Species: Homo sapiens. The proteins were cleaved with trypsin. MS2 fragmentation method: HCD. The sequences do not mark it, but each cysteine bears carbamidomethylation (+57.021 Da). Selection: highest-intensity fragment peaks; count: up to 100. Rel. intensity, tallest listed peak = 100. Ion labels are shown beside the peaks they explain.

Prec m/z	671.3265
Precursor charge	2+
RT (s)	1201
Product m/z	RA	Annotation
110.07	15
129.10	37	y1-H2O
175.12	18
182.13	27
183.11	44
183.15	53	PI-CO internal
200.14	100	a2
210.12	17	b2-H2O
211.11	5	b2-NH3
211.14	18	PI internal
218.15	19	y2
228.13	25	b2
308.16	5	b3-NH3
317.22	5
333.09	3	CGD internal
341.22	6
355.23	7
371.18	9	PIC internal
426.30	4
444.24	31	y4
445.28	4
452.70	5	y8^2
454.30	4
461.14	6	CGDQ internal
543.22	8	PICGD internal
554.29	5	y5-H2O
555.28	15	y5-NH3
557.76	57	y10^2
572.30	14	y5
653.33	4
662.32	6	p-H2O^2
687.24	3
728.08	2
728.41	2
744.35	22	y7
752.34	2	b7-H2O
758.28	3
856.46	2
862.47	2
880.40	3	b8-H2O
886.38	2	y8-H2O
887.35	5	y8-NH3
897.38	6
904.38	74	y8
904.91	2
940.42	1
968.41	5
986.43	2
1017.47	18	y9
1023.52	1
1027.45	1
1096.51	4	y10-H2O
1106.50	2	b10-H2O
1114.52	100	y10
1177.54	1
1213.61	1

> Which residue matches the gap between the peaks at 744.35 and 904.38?
With a residue mass of 160.03, cysteine (C) with carbamidomethylation matches the gap of 160.03.

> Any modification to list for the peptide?
None.

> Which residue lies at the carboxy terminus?
Lysine (K).

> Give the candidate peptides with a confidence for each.
QVPICGDQPEAK, 0.99

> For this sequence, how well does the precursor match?
Using the theoretical m/z of 671.3270, one obtains an error of -0.7 ppm.

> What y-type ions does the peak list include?
y2, y4, y5, y7, y8, y9 and y10.